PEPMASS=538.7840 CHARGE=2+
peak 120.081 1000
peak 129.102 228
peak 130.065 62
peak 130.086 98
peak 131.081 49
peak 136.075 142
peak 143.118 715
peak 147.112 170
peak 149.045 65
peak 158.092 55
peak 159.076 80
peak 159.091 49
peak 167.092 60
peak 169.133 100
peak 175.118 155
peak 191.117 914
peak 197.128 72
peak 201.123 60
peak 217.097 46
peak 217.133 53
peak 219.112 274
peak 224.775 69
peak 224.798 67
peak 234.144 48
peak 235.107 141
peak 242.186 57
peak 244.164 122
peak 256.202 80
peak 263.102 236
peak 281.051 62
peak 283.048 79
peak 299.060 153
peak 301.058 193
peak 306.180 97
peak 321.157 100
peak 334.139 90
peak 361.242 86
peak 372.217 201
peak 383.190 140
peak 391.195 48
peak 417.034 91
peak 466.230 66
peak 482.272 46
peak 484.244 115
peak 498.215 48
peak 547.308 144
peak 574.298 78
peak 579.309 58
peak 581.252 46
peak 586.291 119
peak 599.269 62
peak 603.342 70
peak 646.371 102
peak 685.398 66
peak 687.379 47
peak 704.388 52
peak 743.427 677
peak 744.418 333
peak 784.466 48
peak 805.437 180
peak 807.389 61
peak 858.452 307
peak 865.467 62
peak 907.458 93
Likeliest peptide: AFDPVE(cam)TIK - probable, 90%
Mods: carbamidomethylation on E6
Elemental formula: C49H77N11O16
Error: -1.4 ppm
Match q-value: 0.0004
Precursor neutral mass: 1075.553 Da
Residues whose order the peaks leave open: A1-F2, T7-I8
Peak annotations: 120.081 = immonium F, 191.117 = a(2)+, 743.427 = y(6)+, 858.452 = y(7)+, 219.112 = b(2)+, 263.102 = int FD, 129.102 = y(1)-H2O+, 372.217 = y(6)++, 147.112 = y(1)+, 547.308 = y(4)+, 235.107 = int FD-CO, 383.190 = int PVE(cam), 646.371 = y(5)+, 169.133 = int PV-CO, 130.086 = y(1)-NH3+, 334.139 = b(3)+, 361.242 = y(3)+, 197.128 = int PV, 242.186 = y(2)-H2O+, 498.215 = int DPVE(cam)

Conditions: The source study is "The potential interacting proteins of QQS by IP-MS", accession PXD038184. The sample originates from Arabidopsis thaliana. Enzymatic digestion was performed using trypsin. The mass spectrometer used was LTQ, with HCD as the fragmentation method.